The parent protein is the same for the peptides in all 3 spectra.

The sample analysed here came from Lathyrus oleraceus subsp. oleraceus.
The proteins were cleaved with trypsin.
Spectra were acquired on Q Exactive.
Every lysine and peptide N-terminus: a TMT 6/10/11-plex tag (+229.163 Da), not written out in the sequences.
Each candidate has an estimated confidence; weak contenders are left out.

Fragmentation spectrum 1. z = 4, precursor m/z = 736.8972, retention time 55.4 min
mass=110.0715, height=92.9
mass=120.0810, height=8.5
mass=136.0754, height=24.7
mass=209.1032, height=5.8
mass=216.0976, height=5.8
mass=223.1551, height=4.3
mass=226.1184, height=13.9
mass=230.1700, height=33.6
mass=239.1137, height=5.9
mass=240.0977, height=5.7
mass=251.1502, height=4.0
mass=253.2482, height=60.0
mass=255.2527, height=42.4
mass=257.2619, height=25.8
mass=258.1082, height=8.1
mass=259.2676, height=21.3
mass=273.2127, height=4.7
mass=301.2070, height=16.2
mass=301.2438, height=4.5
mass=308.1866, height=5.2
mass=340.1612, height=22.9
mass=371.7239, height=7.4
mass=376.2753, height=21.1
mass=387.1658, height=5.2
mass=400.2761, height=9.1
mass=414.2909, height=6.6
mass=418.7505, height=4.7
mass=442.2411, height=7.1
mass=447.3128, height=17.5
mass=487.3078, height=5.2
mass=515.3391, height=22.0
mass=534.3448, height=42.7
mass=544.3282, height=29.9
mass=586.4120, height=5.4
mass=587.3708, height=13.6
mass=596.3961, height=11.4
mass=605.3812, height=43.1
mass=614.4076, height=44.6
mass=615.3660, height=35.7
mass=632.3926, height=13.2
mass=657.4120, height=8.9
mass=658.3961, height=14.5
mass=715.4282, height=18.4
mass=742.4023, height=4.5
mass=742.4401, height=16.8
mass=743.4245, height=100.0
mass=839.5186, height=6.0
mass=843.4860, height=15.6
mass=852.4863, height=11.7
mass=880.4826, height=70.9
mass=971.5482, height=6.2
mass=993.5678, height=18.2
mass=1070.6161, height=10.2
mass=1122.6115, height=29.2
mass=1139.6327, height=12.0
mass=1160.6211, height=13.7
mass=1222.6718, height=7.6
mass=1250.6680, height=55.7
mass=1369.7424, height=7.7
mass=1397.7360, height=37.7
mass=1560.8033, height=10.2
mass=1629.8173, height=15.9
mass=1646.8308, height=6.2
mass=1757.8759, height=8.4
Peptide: AVSGAQHIEQFYSQVVQTHASAK
Probability correct: 99%
Ion assignments: imm H = 110.07, imm F = 120.08, imm Y = 136.08, int HA = 209.10, int SQ = 216.10, int HI-CO = 223.16, intact tag = 230.17, int TH = 239.11, int EQ-H2O = 240.10, int HI = 251.15, int EQ = 258.11, a1 = 273.21, b1 = 301.21, y5++ = 371.72, y1 = 376.28, b2 = 400.28, y2 = 447.31, b3 = 487.31, y3 = 534.34, b4 = 544.33, y4-H2O = 587.37, y4 = 605.38, b5 = 615.37, a6 = 715.43, y5 = 742.44, b6 = 743.42, y6 = 843.49, a7 = 852.49, b7 = 880.48, y7 = 971.55, b8 = 993.57, y8 = 1070.62, b9 = 1122.61, a10 = 1222.67, b10 = 1250.67, a11 = 1369.74, b11 = 1397.74, b12 = 1560.80, b13-H2O = 1629.82, b14-H2O = 1757.88

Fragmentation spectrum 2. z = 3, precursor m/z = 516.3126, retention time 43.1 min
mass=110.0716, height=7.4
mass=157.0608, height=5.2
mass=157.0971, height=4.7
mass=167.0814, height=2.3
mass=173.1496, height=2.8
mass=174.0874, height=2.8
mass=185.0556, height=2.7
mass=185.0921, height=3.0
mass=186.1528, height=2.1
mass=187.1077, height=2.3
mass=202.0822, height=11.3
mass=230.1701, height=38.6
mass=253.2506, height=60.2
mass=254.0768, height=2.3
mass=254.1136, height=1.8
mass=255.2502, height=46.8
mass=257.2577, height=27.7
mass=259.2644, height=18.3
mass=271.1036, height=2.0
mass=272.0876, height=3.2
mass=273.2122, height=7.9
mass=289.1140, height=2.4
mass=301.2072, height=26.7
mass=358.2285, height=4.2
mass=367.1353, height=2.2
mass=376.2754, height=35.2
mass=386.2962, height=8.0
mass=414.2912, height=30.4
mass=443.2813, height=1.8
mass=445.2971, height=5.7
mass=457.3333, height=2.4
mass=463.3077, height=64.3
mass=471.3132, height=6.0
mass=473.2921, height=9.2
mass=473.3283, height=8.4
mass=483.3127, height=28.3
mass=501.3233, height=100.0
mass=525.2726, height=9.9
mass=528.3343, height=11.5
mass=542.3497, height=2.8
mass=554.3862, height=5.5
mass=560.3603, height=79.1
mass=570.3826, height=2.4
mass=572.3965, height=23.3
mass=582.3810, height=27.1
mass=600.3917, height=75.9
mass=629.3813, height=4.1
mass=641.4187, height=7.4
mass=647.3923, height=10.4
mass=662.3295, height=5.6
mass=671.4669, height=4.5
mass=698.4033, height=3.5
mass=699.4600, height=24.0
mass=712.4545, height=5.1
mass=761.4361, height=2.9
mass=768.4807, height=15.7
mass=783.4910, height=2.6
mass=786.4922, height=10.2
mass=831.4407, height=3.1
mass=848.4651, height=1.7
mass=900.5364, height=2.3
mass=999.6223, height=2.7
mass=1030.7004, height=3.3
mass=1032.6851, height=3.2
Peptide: AISVVSNSPSK
Probability correct: 99%
Ion assignments: int SP-CO = 157.10, int SP-H2O = 167.08, int SN-CO = 174.09, int SP = 185.09, int SV = 187.11, int SN = 202.08, intact tag = 230.17, int SNS-H2O = 271.10, a1 = 273.21, int SNS = 289.11, b1 = 301.21, y1 = 376.28, a2 = 386.30, b2 = 414.29, y2-H2O = 445.30, y2 = 463.31, a3 = 473.33, b3-H2O = 483.31, b3 = 501.32, y3-H2O = 542.35, y3 = 560.36, a4 = 572.40, b4-H2O = 582.38, b4 = 600.39, y4-H2O = 629.38, y4 = 647.39, a5 = 671.47, b5 = 699.46, y5 = 761.44, b6-H2O = 768.48, b6 = 786.49, y6-NH3 = 831.44, y6 = 848.47, b7 = 900.54

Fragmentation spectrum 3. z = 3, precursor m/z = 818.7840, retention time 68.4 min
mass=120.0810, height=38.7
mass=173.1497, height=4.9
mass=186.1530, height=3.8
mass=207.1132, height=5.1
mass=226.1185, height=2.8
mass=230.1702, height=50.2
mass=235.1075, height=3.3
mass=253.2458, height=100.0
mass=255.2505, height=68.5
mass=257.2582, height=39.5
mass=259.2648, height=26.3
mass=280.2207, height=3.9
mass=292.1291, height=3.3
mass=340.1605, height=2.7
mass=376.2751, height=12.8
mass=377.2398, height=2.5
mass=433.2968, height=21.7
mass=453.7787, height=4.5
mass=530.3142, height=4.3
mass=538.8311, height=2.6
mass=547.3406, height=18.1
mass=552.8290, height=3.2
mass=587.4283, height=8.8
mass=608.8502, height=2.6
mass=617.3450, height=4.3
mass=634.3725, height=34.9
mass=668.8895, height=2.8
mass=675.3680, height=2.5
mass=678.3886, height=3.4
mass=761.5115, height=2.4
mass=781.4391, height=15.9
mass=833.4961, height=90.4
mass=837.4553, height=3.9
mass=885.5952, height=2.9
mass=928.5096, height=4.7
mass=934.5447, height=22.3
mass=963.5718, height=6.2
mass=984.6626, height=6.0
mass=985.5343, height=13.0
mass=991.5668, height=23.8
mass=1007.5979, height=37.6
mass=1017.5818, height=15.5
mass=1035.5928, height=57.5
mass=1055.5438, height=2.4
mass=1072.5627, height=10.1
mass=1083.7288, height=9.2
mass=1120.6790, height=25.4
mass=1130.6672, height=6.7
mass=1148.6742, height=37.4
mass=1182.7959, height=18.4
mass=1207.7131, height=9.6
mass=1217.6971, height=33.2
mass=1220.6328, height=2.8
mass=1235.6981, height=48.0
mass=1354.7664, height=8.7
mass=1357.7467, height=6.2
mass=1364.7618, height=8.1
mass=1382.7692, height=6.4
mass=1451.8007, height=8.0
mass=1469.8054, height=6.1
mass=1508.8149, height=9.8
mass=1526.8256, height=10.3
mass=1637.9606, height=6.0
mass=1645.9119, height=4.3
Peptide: KMDTTLSFSGFFSNGK
Probability correct: 99%
Ion assignments: imm F = 120.08, int SF-CO = 207.11, intact tag = 230.17, int SF = 235.11, int FSG = 292.13, y1 = 376.28, y2 = 433.30, y3-NH3 = 530.31, y3 = 547.34, b1 = 587.43, y4-NH3 = 617.35, y4 = 634.37, y5 = 781.44, b3 = 833.50, b11++ = 837.46, y6 = 928.51, b4 = 934.54, y7 = 985.53, a5 = 1007.60, b5-H2O = 1017.58, b5 = 1035.59, y8-NH3 = 1055.54, y8 = 1072.56, a6 = 1120.68, b6-H2O = 1130.67, b6 = 1148.67, a7 = 1207.71, b7-H2O = 1217.70, b7 = 1235.70, b8-H2O = 1364.76, b8 = 1382.77, b9-H2O = 1451.80, b9 = 1469.81, b10-H2O = 1508.81, b10 = 1526.83

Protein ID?
Pectin acetylesterase (KIW84_043262, A0A9D4XHF5, Pisum sativum).

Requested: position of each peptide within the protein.
KMDTTLSFSGFFSNGK (93-108), AVSGAQHIEQFYSQVVQTHASAK (212-234), AISVVSNSPSK (318-328).

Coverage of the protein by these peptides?
The peptides cover 50 of the 393 residues, i.e. 13%.